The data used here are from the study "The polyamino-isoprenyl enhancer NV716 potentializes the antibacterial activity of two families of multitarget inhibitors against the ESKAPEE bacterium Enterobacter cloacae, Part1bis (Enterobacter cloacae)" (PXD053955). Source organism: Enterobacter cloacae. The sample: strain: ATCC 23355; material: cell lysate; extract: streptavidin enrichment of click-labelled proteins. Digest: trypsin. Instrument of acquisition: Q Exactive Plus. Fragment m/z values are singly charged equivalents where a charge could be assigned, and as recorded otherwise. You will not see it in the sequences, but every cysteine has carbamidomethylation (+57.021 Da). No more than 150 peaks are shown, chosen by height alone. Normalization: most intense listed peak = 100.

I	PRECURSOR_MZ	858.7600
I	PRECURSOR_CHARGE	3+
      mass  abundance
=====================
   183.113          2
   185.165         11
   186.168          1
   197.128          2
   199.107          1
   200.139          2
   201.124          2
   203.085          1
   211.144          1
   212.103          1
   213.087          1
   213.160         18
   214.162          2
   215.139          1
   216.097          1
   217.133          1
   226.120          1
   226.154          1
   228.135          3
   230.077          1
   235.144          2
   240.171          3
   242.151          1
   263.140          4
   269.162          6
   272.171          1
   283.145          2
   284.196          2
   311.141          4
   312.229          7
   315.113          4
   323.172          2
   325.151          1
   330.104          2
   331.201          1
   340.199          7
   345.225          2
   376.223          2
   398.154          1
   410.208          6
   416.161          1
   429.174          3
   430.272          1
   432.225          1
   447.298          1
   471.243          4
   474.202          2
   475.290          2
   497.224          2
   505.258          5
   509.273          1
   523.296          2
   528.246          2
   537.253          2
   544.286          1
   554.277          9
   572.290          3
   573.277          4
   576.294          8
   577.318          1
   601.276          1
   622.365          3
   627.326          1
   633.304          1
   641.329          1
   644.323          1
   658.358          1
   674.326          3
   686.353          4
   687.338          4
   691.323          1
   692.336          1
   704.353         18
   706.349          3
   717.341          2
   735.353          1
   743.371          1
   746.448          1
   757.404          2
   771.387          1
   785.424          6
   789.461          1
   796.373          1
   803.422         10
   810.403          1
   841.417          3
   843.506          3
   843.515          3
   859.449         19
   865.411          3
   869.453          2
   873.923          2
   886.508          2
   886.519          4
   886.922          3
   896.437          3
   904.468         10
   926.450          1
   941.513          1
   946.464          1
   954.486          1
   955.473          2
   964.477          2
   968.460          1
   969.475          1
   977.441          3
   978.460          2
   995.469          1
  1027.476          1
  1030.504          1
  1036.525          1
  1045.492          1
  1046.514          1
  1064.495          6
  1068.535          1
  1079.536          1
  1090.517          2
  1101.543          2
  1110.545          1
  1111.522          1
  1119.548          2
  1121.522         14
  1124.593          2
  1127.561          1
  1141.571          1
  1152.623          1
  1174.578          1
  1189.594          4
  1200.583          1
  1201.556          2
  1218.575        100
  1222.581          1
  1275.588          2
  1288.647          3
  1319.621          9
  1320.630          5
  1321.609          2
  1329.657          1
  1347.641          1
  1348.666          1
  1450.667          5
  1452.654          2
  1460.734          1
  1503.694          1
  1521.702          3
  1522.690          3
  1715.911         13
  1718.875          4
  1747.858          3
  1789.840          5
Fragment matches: 183.113 [int(TV-H2O)], 185.165 [a2], 186.168 [a2 isotope], 199.107 [int(TP)], 200.139 [int(VQ-CO)], 201.124 [int(TV)], 203.085 [int(AM)], 213.160 [b2], 214.162 [b2 isotope], 228.135 [int(VQ)], 235.144 [int(VY-CO)], 263.140 [int(VY)], 269.162 [int(PK[+43.0058])], 283.145 [int(YF-CO)], 311.141 [int(YF)], 312.229 [b3], 315.113 [int(PGC)], 340.199 [int(PK[+43.0058]A)], 345.225 [y3], 376.223 [int(LVY)], 410.208 [int(VYF)], 416.161 [int(TPGC)], 432.225 [int(YPK[+43.0058])], 447.298 [a4], 471.243 [int(PK[+43.0058]AM)], 474.202 [int(YFY)], 475.290 [b4], 505.258 [y4], 523.296 [int(LVYF)], 572.290 [int(PK[+43.0058]AMT)], 576.294 [y5], 601.276 [y11-NH3++], 622.365 [b5], 704.353 [y6], 785.424 [b6], 803.422 [y7], 886.922 [y16-NH3++], 904.468 [y8], 968.460 [y17-NH3++], 1064.495 [y9], 1121.522 [y10], 1200.583 [b21++], 1201.556 [y11-NH3], 1218.575 [y11], 1319.621 [y12], 1320.630 [y12 isotope], 1450.667 [y13], 1503.694 [y14-H2O], 1521.702 [y14], 1789.840 [y16]
Sequence: VLVYFYPK[+43.0058]AMTPGCTVQACGLR (90%)
Modified residues: carbamylation on K8; Theoretical neutral mass: 2573.2593 Da; Precursor mass error: -0.4 ppm; Explained intensity: 61%; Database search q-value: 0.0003; Measured neutral mass: 2573.258 Da